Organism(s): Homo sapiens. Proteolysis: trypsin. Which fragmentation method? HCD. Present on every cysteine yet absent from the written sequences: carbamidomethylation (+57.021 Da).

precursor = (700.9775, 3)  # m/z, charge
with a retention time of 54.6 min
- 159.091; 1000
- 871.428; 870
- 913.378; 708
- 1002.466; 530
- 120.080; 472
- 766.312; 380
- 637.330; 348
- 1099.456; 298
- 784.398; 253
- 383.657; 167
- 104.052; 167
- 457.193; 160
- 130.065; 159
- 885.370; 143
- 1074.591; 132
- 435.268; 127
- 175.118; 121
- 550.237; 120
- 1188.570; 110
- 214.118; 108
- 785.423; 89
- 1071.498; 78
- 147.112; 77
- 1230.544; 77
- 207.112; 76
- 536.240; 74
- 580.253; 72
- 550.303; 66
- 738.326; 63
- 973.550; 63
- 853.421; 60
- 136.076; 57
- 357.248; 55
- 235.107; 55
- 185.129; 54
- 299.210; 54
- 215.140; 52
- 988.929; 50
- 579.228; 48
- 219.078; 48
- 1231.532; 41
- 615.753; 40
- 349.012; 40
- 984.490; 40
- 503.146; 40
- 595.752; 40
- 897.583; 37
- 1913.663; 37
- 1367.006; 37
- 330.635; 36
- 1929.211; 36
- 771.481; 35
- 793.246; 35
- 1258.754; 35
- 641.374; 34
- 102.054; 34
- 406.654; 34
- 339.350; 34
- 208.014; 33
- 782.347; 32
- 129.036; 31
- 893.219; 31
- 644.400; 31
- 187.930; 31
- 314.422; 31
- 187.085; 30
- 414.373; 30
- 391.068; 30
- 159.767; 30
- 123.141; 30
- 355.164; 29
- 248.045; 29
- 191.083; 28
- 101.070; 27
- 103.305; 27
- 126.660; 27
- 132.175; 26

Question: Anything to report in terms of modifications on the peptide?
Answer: Yes. To be listed: acetylation on the N-terminus.

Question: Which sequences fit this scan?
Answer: [Acetyl]-RHEDGEFWMSFSDFLR [99%]

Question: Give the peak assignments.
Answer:
E immonium: 102.054
M immonium: 104.052
F immonium: 120.080
W immonium: 159.091
y1: 175.118
int. MS-CO: 191.083
int. SF-CO: 207.112
int. MS: 219.078
int. SF: 235.107
b6^2+: 383.657
y3: 435.268
b7^2+: 457.193
b8^2+: 550.237
y4: 550.303
b4: 580.253
b9^2+: 615.753
y5: 637.330
b6: 766.312
y6: 784.398
y7-H2O: 853.421
y7: 871.428
b7: 913.378
y8: 1002.466
b8: 1099.456
y9: 1188.570

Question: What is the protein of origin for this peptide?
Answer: Calpain-2 catalytic subunit (CAPN2, P17655), residues 318 to 333.

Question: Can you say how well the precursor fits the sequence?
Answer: The calculated m/z is 700.9793, so the error is -2.5 ppm.